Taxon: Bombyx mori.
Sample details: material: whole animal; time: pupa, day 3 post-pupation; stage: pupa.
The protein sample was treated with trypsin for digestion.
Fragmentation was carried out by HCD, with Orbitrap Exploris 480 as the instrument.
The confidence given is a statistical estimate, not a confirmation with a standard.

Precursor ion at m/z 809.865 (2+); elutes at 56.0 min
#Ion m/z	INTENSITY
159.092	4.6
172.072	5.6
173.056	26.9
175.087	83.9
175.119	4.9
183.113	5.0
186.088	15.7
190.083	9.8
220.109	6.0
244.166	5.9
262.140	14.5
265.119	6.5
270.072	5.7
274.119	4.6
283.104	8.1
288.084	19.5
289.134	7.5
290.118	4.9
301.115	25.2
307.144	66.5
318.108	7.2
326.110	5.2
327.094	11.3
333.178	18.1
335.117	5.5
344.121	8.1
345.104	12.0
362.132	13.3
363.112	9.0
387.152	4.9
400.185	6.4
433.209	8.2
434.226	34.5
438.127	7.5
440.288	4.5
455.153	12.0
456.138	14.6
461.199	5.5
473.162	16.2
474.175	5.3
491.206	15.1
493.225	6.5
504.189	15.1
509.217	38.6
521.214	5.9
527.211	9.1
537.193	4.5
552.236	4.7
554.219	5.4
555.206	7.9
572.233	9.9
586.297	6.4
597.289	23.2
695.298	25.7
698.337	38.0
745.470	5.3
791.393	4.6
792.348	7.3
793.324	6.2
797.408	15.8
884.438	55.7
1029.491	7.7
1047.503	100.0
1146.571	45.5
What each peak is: {"b2+": 173.056, "GQ internal": 186.088, "y2+": 262.140, "TY internal": 265.119, "b3-H2O+": 270.072, "b3+": 288.084, "DGQ internal": 301.115, "b4-H2O+": 327.094, "y3+": 333.178, "b4+": 345.104, "DGQV internal": 400.185, "y4+": 434.226, "b5-H2O+": 455.153, "b5-NH3+": 456.138, "b5+": 473.162, "b6-H2O+": 554.219, "b6-NH3+": 555.206, "b6+": 572.233, "y5+": 597.289, "y6+": 698.337, "y7+": 797.408, "y8+": 884.438, "y9-H2O+": 1029.491, "y9+": 1047.503, "y10+": 1146.571}
Likeliest peptide: GDDGQVYSVTYTADK (prob. 0.99)
PTMs: none; Molecular formula: C69H103N17O28; Calculated monoisotopic mass: 1617.7158 Da; Cleavages seen: 12 of 14; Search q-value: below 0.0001; Organism: Bombyx mori